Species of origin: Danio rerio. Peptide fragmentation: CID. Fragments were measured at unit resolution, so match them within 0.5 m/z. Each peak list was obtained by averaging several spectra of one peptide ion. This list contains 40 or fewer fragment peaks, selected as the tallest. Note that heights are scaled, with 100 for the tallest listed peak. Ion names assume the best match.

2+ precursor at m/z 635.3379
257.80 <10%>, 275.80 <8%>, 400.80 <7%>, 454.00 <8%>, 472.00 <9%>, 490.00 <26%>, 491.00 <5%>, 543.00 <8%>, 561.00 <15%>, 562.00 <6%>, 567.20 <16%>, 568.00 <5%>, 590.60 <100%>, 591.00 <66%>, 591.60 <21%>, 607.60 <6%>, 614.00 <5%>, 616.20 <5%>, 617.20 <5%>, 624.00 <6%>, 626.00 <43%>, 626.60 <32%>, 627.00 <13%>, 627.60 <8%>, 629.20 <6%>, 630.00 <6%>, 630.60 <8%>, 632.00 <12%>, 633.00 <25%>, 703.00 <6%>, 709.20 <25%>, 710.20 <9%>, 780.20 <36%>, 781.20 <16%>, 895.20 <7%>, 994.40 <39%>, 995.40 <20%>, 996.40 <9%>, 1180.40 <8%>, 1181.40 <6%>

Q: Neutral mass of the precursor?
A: Neutral mass = 2 × (m/z − 1.00728) = 1268.661 Da.

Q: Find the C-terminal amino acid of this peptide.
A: Alanine (A).

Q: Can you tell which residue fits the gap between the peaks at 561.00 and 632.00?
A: Observed 71.00, residue mass 71.04, matched to alanine (A).

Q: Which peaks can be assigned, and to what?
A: precursor-H2O++ at 626.00, b11 at 994.40, b9 at 780.20, y5 at 490.00, b8 at 709.20, b11 13C at 995.40, b6 at 567.20, b9 13C at 781.20, y6 at 561.00, y7 at 632.00, y3-H2O at 257.80, b8 13C at 710.20, y5-H2O at 472.00, b5 at 454.00, y6-H2O at 543.00, y3 at 275.80, b13 at 1180.40, b10 at 895.20, b13 13C at 1181.40, y6 13C at 562.00, y8 at 703.00, y5 13C at 491.00, y7-H2O at 614.00

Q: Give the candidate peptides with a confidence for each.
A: [Acetyl]-AVGALLAAADVDAA 0.99

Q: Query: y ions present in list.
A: y3, y5, y6, y7 and y8.

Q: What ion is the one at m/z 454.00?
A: For m/z 454.00, the assignment is b5: the first 5 residues (AVGAL), charge 1+.

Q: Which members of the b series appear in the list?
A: b5, b6, b8, b9, b10, b11 and b13.